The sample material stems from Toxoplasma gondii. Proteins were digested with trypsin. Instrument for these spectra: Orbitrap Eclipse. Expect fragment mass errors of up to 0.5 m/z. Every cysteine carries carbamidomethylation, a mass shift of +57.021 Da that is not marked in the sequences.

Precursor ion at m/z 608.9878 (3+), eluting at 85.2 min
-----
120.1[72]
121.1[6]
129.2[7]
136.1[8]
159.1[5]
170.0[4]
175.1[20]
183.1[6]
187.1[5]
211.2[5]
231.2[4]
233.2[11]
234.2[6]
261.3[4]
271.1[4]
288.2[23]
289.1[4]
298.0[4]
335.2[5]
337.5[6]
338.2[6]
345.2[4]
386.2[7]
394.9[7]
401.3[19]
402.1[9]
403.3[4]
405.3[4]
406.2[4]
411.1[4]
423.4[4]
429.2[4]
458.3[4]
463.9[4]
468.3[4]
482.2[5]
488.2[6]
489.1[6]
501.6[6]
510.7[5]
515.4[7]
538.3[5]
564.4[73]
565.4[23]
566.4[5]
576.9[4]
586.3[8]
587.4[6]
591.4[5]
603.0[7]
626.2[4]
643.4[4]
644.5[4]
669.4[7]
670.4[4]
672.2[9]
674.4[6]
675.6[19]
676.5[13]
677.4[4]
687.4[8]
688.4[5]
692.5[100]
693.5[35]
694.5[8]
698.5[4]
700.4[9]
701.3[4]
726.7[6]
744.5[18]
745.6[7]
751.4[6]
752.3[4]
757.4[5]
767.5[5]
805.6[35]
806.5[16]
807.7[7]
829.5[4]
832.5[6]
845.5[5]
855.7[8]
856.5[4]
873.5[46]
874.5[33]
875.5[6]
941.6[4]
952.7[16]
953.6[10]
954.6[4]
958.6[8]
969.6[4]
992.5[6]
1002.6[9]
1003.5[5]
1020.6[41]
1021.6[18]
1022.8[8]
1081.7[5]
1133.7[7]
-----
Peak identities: y1+ (175.1), y2+ (288.2), y3+ (401.3), y4+ (564.4), y5+ (692.5), y6+ (805.6), y7+ (952.7), y8+ (1081.7), b4+ (386.2), b5+ (515.4), b6+ (586.3), b7+ (687.4), b8+ (744.5), b9+ (873.5), b10+ (1020.6), b11+ (1133.7), b10-H2O+ (1002.6), Imm-F (120.1), Imm-Y (136.1), y4+ iso1 (565.4), y5+ iso1 (693.5), b8+ iso1 (745.6), y6+ iso1 (806.5), y7+ iso1 (953.6), b10+ iso1 (1021.6)
Ranking: {"KAADEATGEFLQYILR": 0.99}
Mods: none; Mass error: -0.1 ppm; Share of listed intensity explained: 58%; Bonds covered: 12 of 15; Protein match: B-box zinc finger domain-containing protein (TGME49_242320, A0A125YZK2); Species: Toxoplasma gondii; Residues whose order the peaks leave open: K1-D4